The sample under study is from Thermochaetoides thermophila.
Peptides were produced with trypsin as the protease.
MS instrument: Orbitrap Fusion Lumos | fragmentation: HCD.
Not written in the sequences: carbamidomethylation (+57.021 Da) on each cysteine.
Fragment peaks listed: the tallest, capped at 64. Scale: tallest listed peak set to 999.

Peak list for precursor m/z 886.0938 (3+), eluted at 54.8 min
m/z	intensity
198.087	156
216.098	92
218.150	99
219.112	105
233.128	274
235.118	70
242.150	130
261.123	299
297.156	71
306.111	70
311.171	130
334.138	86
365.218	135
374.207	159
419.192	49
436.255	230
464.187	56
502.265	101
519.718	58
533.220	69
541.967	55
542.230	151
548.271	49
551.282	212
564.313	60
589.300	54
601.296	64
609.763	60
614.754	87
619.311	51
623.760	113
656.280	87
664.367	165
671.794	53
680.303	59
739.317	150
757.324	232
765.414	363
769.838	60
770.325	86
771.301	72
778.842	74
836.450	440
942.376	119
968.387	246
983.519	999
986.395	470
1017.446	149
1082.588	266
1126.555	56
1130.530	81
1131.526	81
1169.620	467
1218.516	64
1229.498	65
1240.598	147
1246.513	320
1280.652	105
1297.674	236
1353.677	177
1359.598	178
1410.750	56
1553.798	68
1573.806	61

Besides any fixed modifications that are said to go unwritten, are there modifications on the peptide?
Negative.

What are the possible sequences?
NDPHGSYNTPYLQSVFATIDAFAK
Conf.: 0.99
Alternatives: none in contention

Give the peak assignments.
y2 = 218.150; y3 = 365.218; y4 = 436.255; y5 = 551.282; y6 = 664.367; y7 = 765.414; y8 = 836.450; y9 = 983.519; y10 = 1082.588; y11 = 1169.620; y12 = 1297.674; y13 = 1410.750; b4 = 464.187; b7 = 771.301; b9 = 986.395; b10++ = 542.230; b11 = 1246.513; b11++ = 623.760; b12 = 1359.598; b12++ = 680.303; y7-H2O++ = 374.207; y12-NH3 = 1280.652; b9-H2O = 968.387; b10-H2O++ = 533.220; b11-H2O++ = 614.754; b12-NH3++ = 671.794; b14-H2O++ = 778.842; a11 = 1218.516; internal-NT-H2O = 198.087; internal-NT = 216.098; internal-FA = 219.112; internal-PY-CO = 233.128; internal-PH = 235.118; internal-LQ = 242.150; internal-PY = 261.123; internal-DAF = 334.138; internal-PYLQ = 502.265; internal-PYLQS = 589.300; internal-PHGSYN = 656.280
Likely interfering peptide: AM[Oxidation]SILNSFVNDIFER (2+, m/z 886.44): b3 = 306.111; y4 = 564.313; y9 = 1126.555; y10 = 1240.598; y11 = 1353.677; y13 = 1553.798